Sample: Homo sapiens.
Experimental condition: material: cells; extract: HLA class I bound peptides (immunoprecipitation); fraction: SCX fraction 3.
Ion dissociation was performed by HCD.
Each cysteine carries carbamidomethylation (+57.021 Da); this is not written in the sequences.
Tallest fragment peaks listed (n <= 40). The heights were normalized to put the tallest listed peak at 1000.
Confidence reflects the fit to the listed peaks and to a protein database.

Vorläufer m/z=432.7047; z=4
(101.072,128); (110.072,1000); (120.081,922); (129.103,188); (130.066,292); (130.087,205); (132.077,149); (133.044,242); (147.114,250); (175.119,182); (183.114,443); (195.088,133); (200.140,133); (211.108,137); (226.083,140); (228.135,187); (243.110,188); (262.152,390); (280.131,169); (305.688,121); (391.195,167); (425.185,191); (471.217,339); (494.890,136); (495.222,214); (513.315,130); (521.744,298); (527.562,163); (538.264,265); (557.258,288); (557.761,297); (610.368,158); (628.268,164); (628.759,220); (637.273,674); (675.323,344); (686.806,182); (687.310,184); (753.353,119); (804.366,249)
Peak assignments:
175.12	y1 +R
262.15	y2 +S
391.20	y3 +E
538.26	y4 +F
675.32	y5 +H
804.37	y6 +Q[Deamidated]
471.22	y7 2+ +H
521.74	y8 2+ +T
557.26	y9 2+ +A
637.27	y10 2+ +C
425.19	y10 3+
686.81	y11 2+ +V
228.14	b2 +LN
628.27	y10-H2O 2+
628.76	y10-NH3 2+
211.11	b2-NH3
200.14	a2
243.11	int NQ
101.07	immonium Q
110.07	immonium H
120.08	immonium F
133.04	immonium C(cam)
557.76	y9 2+ isotope
687.31	y11 2+ isotope
Top hit: LNQVCATHQ[Deamidated]HFESR [0.99]
Elemental formula: C72H110N24O24S; Error: +3.0 ppm; Matched intensity: 71%; Bonds covered: 12 of 13; From protein: Unconventional myosin-Ib (MYO1B, O43795); Position in protein: 479-492; Species: Homo sapiens; Neutral mass: 1726.790 Da; Order taken from the database: L1-N2